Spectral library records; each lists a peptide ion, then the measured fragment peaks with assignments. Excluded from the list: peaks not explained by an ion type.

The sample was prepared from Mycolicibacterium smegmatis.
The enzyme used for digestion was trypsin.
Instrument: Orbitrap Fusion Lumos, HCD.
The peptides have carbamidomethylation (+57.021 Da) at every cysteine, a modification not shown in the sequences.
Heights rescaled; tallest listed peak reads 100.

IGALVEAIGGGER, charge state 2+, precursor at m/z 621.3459
171.112;21 b2
175.118;38 y1
242.149;47 b3
327.237;33 a4
355.234;18 b4
475.224;33 y5
659.344;36 y7
788.386;100 y8
887.455;61 y9
Confidence in the match: 0.99

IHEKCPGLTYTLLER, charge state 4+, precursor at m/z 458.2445
175.118;36 y1
209.125;8 y3^2+
251.149;27 b2
286.151;8 y2-18
304.160;41 y2
380.192;8 b3
417.244;100 y3
468.240;11 b8^2+
509.758;9 b9-18^2+
518.764;16 b9^2+
530.326;40 y4
631.376;9 y5
781.408;8 y13-18^2+
Confidence in the match: 0.99

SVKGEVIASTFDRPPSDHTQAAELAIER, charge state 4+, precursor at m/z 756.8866
158.091;13 y1-17
159.112;71 a2
175.118;33 y1
286.138;32 internal-GEV
304.159;17 y2
315.166;15 internal-KGE
372.224;19 b4
414.232;20 internal-VKGE
600.335;28 b6
601.364;37 y5
610.821;27 y11-18^2+
675.667;21 b19^3+
801.440;63 y7
809.062;39 y22^3+
872.478;66 y8
904.115;100 y25^3+
946.815;59 y26^3+
1000.536;61 y9
1027.007;32 y18^2+
1077.528;26 y19^2+
1078.025;38 y19^2+ 13C
1101.584;34 y10
1121.043;51 y20^2+
1156.561;68 y21^2+
1213.093;28 y22^2+
1238.648;22 y11
Confidence in the match: 0.99